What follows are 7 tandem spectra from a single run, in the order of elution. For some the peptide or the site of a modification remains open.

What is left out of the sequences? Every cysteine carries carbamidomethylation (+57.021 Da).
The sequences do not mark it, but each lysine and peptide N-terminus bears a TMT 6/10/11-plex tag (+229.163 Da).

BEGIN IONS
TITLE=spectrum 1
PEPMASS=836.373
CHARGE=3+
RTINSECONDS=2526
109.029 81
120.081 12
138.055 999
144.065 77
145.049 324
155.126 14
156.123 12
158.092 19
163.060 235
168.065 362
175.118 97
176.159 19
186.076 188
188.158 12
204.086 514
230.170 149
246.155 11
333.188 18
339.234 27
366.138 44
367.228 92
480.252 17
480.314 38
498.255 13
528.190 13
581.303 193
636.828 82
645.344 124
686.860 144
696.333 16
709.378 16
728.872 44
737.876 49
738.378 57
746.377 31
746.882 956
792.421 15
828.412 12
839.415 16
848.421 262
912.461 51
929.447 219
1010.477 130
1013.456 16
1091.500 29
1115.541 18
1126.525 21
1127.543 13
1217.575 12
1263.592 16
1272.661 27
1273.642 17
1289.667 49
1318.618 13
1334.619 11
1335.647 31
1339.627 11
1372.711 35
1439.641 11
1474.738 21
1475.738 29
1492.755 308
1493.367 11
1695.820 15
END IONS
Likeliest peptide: HLN(HexNAc2Hex5)DTFSAR at M+1
How sure: fairly high
Order not shown by the fragments: none
What each peak is:
- 138.055: HexNAc fragment oxonium
- 746.882: Y1^2
- 204.086: HexNAc oxonium
- 168.065: HexNAc-2H2O oxonium
- 1492.755: Y1
- 848.421: Y2^2
- 929.447: Y3^2
- 581.303: y5
- 186.076: HexNAc-H2O oxonium
- 230.170: whole tag
- 1010.477: Y4^2
- 645.344: Y0^2
- 175.118: y1
- 367.228: b1
- 144.065: HexNAc fragment oxonium
- 1289.667: Y0
- 366.138: HexHexNAc oxonium
- 480.314: b2
- 1091.500: Y5^2
- 339.234: a1
- 158.092: y1-NH3
- 333.188: y3
- 480.252: y4
- 709.378: b4
- 696.333: y6
- 1695.820: Y2
- 792.421: b5-H2O
- 498.255: Y1^3
- 528.190: Hex2HexNAc oxonium
- 120.081: Imm-F
- 246.155: y2

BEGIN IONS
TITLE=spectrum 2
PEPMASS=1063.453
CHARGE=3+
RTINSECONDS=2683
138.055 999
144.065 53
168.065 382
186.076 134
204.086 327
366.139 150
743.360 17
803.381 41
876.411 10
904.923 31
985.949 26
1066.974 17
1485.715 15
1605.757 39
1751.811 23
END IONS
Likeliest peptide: unknown

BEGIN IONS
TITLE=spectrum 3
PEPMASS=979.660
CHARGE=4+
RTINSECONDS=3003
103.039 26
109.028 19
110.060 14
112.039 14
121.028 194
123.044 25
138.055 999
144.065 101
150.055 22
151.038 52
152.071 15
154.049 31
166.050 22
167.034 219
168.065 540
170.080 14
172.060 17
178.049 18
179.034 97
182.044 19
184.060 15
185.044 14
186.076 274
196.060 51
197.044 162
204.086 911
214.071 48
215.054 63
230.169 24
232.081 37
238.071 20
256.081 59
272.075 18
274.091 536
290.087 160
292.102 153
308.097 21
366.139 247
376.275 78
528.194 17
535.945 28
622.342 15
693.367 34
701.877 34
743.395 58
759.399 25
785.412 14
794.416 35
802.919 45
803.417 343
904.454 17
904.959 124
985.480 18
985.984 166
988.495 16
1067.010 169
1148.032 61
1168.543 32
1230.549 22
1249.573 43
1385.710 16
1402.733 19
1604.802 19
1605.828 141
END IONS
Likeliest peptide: N(HexNAc4Hex5NeuAc2NeuGc1)ATQHMDK at M+1
How sure: fairly high
Species: Bos taurus; Order not shown by the fragments: N1-A2, T3-Q4, M6-D7
What each peak is:
- 138.055: HexNAc fragment oxonium
- 204.086: HexNAc oxonium
- 168.065: HexNAc-2H2O oxonium
- 274.091: NeuAc-H2O oxonium
- 803.417: Y1^2
- 186.076: HexNAc-H2O oxonium
- 366.139: HexHexNAc oxonium
- 1067.010: Y4^2
- 985.984: Y3^2
- 290.087: NeuGc-H2O oxonium
- 292.102: NeuAc oxonium
- 1605.828: Y1
- 904.959: Y2^2
- 144.065: HexNAc fragment oxonium
- 376.275: y1
- 1148.032: Y5^2
- 701.877: Y0^2
- 535.945: Y1^3
- 759.399: y4
- 230.169: whole tag
- 308.097: NeuGc oxonium
- 1402.733: Y0
- 528.194: Hex2HexNAc oxonium
- 988.495: y6
- 622.342: y3

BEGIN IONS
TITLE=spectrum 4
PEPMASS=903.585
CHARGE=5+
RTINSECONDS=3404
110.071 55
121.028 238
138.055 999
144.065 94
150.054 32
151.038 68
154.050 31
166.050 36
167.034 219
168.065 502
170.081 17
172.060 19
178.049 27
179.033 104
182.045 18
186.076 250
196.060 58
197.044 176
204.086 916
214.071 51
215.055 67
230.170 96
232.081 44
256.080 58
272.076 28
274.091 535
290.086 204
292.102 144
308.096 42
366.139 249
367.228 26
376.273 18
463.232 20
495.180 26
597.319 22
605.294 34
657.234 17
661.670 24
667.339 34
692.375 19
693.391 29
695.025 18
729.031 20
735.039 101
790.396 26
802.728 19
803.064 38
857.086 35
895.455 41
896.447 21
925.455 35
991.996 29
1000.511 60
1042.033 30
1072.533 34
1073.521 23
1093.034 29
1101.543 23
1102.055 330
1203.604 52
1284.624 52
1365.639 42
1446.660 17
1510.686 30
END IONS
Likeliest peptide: HTEQAEFHVSDN(HexNAc4Hex5NeuAc2NeuGc1)K at M+2
How sure: fairly high
Order not shown by the fragments: T2-E3, Q4-E6, S10-N12
What each peak is:
- 138.055: HexNAc fragment oxonium
- 204.086: HexNAc oxonium
- 274.091: NeuAc-H2O oxonium
- 168.065: HexNAc-2H2O oxonium
- 1102.055: Y1^2
- 186.076: HexNAc-H2O oxonium
- 366.139: HexHexNAc oxonium
- 290.086: NeuGc-H2O oxonium
- 292.102: NeuAc oxonium
- 735.039: Y1^3
- 230.170: whole tag
- 144.065: HexNAc fragment oxonium
- 1000.511: Y0^2
- 110.071: Imm-H
- 1284.624: Y3^2
- 1365.639: Y4^2
- 308.096: NeuGc oxonium
- 803.064: Y2^3 13C
- 925.455: b6
- 1072.533: b7
- 605.294: b8^2
- 667.339: Y0^3
- 367.228: b1
- 597.319: b3
- 463.232: b6^2
- 802.728: Y2^3
- 692.375: y4
- 376.273: y1
- 657.234: HexHexNAcNeuAc oxonium
- 1446.660: Y5^2

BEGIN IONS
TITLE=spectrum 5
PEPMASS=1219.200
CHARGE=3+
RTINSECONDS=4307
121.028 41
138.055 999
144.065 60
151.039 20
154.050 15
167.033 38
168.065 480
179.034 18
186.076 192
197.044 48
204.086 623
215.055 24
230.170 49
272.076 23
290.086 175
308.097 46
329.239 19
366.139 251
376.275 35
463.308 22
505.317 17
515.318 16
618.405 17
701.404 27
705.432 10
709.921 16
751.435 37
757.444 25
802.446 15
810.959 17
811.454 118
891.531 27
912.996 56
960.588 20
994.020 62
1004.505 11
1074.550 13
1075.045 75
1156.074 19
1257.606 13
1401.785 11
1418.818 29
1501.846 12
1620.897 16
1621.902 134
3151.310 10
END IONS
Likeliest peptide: N(HexNAc4Hex5NeuGc2)DTQILEK
How sure: fairly high
Order not shown by the fragments: N1-D2, T3-I5
What each peak is:
- 138.055: HexNAc fragment oxonium
- 204.086: HexNAc oxonium
- 168.065: HexNAc-2H2O oxonium
- 366.139: HexHexNAc oxonium
- 186.076: HexNAc-H2O oxonium
- 290.086: NeuGc-H2O oxonium
- 1621.902: Y1
- 811.454: Y1^2
- 1075.045: Y4^2
- 994.020: Y3^2
- 144.065: HexNAc fragment oxonium
- 912.996: Y2^2
- 230.170: whole tag
- 308.097: NeuGc oxonium
- 376.275: y1
- 1418.818: Y0
- 960.588: y6
- 1156.074: Y5^2
- 618.405: y3
- 505.317: y2
- 709.921: Y0^2

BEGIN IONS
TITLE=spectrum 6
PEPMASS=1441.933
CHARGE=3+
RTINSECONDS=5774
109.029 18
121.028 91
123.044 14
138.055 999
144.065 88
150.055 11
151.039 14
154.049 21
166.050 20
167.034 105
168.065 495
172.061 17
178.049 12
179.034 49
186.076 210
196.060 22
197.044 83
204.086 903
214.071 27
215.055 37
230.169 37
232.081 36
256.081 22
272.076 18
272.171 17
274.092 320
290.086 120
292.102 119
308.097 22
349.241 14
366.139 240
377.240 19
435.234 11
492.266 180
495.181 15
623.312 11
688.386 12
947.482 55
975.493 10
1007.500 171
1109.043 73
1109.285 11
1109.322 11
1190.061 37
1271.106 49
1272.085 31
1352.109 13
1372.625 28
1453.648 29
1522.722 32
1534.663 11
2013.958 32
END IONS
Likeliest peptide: FDPVTGEVN(HexNAc4Hex5NeuAc2NeuGc1)STYPR at M+1
How sure: fairly high
Species: Bos taurus; Order not shown by the fragments: P3-V4, T5-E7, V8-N9, S10-T11, P13-R14
What each peak is:
- 138.055: HexNAc fragment oxonium
- 204.086: HexNAc oxonium
- 168.065: HexNAc-2H2O oxonium
- 274.092: NeuAc-H2O oxonium
- 366.139: HexHexNAc oxonium
- 186.076: HexNAc-H2O oxonium
- 492.266: b2
- 1007.500: Y1^2
- 290.086: NeuGc-H2O oxonium
- 292.102: NeuAc oxonium
- 144.065: HexNAc fragment oxonium
- 1109.043: Y2^2
- 1190.061: Y3^2
- 230.169: whole tag
- 1522.722: b12-NH3
- 308.097: NeuGc oxonium
- 377.240: b1
- 272.171: y2
- 349.241: a1
- 1352.109: Y5^2
- 688.386: b4
- 435.234: y3
- 623.312: y5
- 975.493: b7

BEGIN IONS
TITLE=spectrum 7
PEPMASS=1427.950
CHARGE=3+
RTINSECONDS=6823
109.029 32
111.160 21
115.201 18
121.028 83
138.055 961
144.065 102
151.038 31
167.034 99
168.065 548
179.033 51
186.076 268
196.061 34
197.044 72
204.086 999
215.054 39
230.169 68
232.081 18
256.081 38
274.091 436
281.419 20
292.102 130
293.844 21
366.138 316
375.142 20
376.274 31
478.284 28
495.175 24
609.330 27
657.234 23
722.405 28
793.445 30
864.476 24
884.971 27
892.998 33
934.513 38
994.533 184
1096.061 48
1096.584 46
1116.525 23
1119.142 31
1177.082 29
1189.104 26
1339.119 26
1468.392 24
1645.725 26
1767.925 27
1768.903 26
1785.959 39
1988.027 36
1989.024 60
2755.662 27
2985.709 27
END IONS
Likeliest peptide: TFMLAASWN(HexNAc4Hex5NeuAc3)GTK at M+1
How sure: fairly high
Order not shown by the fragments: T1-F2, S7-T11
What each peak is:
- 204.086: HexNAc oxonium
- 138.055: HexNAc fragment oxonium
- 168.065: HexNAc-2H2O oxonium
- 274.091: NeuAc-H2O oxonium
- 366.138: HexHexNAc oxonium
- 186.076: HexNAc-H2O oxonium
- 994.533: Y1^2
- 292.102: NeuAc oxonium
- 144.065: HexNAc fragment oxonium
- 230.169: whole tag
- 1989.024: Y1 13C
- 1096.061: Y2^2
- 1988.027: Y1
- 892.998: Y0^2
- 376.274: y1
- 793.445: b5
- 1177.082: Y3^2
- 478.284: b2
- 722.405: b4
- 609.330: b3
- 864.476: b6
- 657.234: HexHexNAcNeuAc oxonium

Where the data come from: In terms of species, the sample is from Bos taurus. Sample details: strain: Holstein; material: blood plasma. Digestion enzyme: trypsin. For these measurements the instrument was Q Exactive Plus.